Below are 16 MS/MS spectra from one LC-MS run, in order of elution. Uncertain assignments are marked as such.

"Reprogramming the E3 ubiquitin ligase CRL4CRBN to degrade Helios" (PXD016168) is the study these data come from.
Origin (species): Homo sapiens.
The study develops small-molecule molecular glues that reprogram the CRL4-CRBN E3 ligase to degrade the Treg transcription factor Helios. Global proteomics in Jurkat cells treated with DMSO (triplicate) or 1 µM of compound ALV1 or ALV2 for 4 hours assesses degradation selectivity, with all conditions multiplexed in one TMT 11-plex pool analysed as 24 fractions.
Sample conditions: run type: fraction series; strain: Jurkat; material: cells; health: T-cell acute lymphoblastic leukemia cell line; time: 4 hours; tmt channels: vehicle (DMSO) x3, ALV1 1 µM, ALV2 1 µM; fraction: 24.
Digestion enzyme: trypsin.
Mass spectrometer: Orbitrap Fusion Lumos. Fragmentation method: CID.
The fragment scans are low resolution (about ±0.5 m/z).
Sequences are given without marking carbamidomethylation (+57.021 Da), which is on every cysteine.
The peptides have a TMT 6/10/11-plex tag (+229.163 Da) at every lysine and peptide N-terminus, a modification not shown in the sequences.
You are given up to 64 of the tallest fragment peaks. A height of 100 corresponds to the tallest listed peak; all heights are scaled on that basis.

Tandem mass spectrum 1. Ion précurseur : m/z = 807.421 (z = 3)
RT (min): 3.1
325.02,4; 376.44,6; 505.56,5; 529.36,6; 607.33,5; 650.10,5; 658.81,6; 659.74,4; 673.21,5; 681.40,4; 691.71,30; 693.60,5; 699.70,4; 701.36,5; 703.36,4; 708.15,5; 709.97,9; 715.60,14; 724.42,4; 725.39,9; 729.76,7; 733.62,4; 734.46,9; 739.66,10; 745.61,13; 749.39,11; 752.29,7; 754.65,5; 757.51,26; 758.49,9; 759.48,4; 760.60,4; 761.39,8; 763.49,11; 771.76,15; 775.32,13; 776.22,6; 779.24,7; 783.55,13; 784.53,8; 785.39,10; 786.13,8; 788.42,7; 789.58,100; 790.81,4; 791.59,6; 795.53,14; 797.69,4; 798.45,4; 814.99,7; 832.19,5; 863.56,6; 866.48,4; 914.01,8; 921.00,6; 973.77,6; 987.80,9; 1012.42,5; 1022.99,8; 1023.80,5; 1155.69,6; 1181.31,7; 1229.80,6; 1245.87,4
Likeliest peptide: no confident match
Precursor neutral mass: 2419.241 Da

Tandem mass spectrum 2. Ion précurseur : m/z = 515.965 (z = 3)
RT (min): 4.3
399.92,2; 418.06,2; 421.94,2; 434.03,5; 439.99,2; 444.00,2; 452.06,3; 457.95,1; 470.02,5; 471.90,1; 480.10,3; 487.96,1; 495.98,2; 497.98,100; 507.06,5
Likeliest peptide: unassigned
Precursor neutral mass: 1544.873 Da

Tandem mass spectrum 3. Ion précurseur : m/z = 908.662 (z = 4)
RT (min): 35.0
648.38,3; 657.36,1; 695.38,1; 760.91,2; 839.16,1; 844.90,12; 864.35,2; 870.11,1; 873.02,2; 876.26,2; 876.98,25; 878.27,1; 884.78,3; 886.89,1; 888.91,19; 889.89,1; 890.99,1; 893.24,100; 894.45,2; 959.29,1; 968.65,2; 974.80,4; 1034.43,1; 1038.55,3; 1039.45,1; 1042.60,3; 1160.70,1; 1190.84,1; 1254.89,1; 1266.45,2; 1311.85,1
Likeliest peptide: unidentified
Precursor neutral mass: 3630.619 Da

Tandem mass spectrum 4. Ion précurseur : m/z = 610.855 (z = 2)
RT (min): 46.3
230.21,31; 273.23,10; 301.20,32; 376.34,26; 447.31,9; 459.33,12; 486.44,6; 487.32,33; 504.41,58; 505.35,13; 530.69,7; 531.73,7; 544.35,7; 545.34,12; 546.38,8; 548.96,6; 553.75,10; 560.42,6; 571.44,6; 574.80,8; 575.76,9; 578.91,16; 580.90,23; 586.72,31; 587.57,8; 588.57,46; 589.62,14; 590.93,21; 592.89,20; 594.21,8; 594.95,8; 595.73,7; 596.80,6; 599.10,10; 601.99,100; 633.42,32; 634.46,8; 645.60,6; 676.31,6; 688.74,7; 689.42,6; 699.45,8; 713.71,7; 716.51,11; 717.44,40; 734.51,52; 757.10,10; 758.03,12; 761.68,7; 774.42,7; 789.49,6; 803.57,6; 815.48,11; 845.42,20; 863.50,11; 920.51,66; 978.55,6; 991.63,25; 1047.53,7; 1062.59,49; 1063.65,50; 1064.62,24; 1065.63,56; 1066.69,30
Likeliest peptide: AWTEGAK (prob. 0.95)
Mods: only the fixed ones; Formula: C50[13C]8H91N11[15N]2O15; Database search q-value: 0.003; Precursor neutral mass: 1219.695 Da
Matched peaks:
| m/z | ion |
|---|---|
| 376.34 | y1 |
| 447.31 | y2 |
| 504.41 | y3 |
| 633.42 | y4 |
| 734.51 | y5 |
| 920.51 | y6 |
| 301.20 | b1 |
| 487.32 | b2 |
| 588.57 | b3 |
| 717.44 | b4 |
| 774.42 | b5 |
| 845.42 | b6 |
| 486.44 | y3-H2O |
| 716.51 | y5-H2O |
| 699.45 | b4-H2O |
| 273.23 | a1 |
| 459.33 | a2 |
| 560.42 | a3 |
| 689.42 | a4 |
| 601.99 | prec-H2O++ |
| 505.35 | y3 M+1 |
| 589.62 | b3 M+1 |
| 634.46 | y4 M+1 |

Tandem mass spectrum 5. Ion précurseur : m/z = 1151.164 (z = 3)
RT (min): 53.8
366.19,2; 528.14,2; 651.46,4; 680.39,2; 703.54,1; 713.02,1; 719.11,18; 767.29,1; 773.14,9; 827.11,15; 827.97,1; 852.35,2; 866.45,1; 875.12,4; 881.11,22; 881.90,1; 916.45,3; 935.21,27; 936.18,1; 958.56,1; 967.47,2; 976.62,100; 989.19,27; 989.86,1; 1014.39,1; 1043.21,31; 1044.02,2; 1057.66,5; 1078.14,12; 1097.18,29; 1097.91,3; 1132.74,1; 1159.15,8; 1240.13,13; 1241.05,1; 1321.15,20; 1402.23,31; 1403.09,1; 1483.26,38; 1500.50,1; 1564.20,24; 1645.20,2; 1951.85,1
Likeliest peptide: unassigned
Precursor neutral mass: 3450.470 Da

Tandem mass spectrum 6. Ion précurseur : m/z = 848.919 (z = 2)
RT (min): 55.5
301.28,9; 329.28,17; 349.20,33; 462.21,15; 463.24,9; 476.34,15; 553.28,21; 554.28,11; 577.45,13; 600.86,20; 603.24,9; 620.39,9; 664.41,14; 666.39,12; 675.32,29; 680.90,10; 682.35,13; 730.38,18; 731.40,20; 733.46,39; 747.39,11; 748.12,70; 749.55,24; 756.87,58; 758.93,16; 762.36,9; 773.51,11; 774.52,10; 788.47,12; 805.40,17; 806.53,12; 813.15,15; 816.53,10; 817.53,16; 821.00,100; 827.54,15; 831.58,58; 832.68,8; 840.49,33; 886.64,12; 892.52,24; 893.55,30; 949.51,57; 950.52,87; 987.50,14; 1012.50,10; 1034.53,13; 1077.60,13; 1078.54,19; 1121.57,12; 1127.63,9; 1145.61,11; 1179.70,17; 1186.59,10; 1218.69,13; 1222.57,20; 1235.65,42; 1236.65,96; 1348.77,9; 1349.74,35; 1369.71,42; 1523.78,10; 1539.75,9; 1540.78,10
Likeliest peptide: no confident match
Precursor neutral mass: 1695.823 Da

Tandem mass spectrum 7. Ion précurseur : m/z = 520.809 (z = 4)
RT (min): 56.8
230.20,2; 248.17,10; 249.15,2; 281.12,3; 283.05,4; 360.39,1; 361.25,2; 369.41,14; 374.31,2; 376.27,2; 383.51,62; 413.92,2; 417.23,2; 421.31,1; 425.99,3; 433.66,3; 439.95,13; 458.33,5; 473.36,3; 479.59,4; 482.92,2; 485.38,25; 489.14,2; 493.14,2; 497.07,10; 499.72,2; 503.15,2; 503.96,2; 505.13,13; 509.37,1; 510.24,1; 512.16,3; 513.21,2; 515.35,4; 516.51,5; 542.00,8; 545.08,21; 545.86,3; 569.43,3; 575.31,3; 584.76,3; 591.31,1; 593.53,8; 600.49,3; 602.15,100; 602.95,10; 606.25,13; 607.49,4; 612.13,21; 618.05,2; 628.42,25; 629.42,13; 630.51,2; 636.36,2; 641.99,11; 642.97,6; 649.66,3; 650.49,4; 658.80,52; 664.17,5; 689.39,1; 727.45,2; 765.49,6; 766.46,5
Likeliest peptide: unassigned
Precursor neutral mass: 2079.207 Da

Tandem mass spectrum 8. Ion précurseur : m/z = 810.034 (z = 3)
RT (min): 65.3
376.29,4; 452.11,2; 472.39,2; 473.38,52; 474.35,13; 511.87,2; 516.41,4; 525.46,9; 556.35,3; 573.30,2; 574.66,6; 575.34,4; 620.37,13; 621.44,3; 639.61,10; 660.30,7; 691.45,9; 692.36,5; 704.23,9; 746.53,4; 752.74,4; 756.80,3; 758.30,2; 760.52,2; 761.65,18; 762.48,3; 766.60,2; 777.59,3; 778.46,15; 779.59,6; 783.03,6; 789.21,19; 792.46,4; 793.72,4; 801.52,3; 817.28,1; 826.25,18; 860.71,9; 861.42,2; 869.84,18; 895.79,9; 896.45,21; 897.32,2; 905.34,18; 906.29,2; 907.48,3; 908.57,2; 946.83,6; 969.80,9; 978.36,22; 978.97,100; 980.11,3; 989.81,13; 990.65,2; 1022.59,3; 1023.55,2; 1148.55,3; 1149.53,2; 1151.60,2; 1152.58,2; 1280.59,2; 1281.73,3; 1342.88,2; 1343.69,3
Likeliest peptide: not identified
Precursor neutral mass: 2427.080 Da

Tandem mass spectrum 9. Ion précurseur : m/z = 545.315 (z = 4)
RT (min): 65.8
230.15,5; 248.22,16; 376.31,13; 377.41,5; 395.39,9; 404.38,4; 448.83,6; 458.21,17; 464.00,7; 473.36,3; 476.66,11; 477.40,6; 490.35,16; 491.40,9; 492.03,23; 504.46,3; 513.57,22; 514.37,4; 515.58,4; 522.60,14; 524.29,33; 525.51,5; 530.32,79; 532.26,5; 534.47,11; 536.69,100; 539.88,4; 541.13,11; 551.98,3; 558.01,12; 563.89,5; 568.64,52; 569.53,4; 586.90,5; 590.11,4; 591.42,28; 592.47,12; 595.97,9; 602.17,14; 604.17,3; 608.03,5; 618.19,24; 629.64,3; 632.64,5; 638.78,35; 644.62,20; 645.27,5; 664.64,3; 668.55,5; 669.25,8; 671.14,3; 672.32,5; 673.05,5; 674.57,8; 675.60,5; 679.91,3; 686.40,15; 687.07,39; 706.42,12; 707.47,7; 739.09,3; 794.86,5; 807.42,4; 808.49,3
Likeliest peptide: none found
Precursor neutral mass: 2177.231 Da

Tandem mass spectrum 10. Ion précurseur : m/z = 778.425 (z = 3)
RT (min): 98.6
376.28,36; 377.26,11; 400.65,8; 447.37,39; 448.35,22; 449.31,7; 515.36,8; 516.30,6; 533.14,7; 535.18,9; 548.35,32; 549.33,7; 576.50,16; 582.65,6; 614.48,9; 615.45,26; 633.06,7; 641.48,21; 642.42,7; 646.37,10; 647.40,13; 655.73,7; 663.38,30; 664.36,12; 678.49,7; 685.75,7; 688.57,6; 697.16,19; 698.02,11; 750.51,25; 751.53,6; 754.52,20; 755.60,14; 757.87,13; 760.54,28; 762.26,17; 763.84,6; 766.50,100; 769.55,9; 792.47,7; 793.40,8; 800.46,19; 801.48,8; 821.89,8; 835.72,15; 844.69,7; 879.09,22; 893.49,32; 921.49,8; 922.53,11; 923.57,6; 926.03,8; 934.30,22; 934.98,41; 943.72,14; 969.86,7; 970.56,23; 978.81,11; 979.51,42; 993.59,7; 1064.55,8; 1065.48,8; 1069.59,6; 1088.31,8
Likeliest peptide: no reliable match
Precursor neutral mass: 2332.253 Da

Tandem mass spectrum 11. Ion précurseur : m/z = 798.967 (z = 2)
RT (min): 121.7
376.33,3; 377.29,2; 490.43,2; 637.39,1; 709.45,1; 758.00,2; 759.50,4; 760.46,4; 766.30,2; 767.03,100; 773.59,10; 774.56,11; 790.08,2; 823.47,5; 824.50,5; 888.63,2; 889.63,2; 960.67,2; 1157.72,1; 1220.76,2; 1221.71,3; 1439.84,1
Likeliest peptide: none found
Precursor neutral mass: 1595.919 Da

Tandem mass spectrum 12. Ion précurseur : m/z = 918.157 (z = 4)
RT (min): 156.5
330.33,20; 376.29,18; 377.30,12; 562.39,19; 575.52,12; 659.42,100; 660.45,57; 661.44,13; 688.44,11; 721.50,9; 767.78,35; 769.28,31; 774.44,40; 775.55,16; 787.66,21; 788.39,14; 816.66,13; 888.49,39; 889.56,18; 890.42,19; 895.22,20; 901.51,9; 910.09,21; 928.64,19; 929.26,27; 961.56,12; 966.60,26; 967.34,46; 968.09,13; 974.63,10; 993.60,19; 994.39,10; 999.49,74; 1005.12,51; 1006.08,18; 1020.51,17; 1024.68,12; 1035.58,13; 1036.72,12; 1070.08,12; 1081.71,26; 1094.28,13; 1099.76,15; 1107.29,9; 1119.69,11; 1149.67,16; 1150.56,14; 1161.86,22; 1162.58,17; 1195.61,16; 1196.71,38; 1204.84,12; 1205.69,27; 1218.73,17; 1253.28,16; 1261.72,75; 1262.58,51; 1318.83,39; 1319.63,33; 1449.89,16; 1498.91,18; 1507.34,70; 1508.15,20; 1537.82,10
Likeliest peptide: VCSLQCNNHACGWDGGDCSLNFNDPWK (prob. 0.99)
Mods: only the fixed ones; Formula: C149[13C]8H231N43[15N]2O49S4; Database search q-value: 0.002; Precursor neutral mass: 3668.599 Da
Matched peaks:
| m/z | ion |
|---|---|
| 376.29 | y1 |
| 562.39 | y2 |
| 659.42 | y3 |
| 330.33 | y3++ |
| 774.44 | y4 |
| 888.49 | y5 |
| 1035.58 | y6 |
| 1149.67 | y7 |
| 575.52 | y7++ |
| 1020.51 | y15++ |
| 1205.69 | b8 |
| 966.60 | b14++ |
| 1204.84 | b19++ |
| 1195.61 | b19-H2O++ |
| 660.45 | y3 M+1 |
| 775.55 | y4 M+1 |
| 889.56 | y5 M+1 |
| 1150.56 | y7 M+1 |

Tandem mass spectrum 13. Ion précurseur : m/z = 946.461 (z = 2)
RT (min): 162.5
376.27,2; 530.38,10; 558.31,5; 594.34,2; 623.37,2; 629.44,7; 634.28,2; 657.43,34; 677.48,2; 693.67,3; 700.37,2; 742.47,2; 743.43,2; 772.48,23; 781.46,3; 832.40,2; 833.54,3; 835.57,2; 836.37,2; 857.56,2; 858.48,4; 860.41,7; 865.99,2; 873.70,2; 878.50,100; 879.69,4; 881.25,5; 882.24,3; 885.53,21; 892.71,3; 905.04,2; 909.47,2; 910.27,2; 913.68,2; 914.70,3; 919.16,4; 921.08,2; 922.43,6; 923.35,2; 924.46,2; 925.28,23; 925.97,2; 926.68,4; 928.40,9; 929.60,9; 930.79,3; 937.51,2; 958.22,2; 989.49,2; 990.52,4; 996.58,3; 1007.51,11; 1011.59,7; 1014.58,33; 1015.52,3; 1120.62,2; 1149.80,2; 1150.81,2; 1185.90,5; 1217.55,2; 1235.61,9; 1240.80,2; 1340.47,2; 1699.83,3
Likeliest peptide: not identified
Precursor neutral mass: 1890.907 Da

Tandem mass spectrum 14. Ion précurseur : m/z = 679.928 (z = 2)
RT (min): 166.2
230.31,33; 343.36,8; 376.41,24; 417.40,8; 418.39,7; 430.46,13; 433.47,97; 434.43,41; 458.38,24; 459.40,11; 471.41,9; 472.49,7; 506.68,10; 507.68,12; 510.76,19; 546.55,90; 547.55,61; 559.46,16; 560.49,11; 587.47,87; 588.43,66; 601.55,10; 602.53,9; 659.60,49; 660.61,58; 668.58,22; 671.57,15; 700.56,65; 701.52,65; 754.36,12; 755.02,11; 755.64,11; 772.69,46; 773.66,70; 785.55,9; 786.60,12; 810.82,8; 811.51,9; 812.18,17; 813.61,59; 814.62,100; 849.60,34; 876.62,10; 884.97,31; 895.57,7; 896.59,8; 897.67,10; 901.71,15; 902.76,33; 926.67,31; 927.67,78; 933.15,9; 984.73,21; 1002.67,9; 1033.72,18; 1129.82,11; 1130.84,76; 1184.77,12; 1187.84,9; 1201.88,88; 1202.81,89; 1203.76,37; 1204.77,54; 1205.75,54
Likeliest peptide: no confident match
Precursor neutral mass: 1357.841 Da

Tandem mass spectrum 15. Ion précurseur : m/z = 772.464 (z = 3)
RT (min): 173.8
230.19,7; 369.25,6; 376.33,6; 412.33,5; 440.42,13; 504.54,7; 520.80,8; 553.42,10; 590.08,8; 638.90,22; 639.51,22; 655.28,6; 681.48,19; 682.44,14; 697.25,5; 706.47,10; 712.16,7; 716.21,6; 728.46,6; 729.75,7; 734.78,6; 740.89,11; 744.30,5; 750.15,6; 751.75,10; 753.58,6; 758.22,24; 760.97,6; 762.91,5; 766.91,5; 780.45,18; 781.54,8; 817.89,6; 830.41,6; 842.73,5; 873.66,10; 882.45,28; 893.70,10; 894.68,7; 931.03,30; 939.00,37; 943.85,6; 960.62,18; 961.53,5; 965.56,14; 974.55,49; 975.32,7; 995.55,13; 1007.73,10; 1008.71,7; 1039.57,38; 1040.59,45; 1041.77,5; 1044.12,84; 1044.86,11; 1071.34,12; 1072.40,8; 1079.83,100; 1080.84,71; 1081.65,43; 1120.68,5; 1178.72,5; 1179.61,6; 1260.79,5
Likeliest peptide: no confident match
Precursor neutral mass: 2314.370 Da

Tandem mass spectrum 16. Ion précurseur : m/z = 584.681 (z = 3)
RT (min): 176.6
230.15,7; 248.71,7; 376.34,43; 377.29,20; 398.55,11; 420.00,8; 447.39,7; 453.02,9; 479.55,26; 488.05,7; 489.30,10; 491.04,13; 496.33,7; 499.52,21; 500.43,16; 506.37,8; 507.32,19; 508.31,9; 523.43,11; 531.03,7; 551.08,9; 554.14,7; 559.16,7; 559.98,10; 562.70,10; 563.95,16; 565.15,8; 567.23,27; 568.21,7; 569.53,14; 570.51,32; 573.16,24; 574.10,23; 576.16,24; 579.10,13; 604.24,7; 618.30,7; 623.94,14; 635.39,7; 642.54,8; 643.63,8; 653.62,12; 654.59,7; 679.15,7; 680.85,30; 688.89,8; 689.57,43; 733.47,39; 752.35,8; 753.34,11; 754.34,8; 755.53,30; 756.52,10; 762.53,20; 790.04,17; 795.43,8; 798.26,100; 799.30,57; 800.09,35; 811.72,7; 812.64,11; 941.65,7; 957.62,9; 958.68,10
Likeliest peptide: no peptide assigned
Precursor neutral mass: 1751.021 Da